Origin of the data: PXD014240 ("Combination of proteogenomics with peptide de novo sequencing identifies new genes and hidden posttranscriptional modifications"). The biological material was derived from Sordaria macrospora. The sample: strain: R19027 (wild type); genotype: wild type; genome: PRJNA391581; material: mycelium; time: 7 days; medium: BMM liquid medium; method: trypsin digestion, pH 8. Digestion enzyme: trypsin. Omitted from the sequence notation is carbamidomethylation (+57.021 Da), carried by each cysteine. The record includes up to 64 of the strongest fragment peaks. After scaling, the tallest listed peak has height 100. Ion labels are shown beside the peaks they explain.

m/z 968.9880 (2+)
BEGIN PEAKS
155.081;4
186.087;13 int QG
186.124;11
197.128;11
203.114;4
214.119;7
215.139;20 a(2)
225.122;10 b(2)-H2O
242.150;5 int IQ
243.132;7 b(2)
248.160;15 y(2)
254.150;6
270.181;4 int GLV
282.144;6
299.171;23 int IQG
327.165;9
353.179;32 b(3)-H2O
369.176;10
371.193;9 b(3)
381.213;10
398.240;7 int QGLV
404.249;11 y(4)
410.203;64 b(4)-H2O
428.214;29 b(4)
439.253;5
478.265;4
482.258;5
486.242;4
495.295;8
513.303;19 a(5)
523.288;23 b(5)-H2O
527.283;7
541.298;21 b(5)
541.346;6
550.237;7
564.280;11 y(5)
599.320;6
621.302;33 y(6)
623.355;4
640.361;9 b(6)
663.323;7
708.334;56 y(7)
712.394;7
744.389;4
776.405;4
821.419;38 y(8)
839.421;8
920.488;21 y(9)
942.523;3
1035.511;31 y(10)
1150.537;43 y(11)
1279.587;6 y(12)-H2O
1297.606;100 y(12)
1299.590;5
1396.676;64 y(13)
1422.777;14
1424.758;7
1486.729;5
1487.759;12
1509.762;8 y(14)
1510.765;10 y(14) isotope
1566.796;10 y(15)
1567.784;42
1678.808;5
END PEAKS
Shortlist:
1. EIQGLVFDDVLSGCGVTK (99%)
Formula: C84H137N21O29S
Calculated mass: 1935.9612 Da
Explained intensity: 74%
Backbone bonds with an ion: 14 of 17
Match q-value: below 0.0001
Source protein: CFEM domain-containing protein (SMACR_08019, A0A8S8ZT60)
Location: 904-921
Precursor neutral mass: 1935.961 Da
Residues the ladder does not order: E1-I2, G15-V16, T17-K18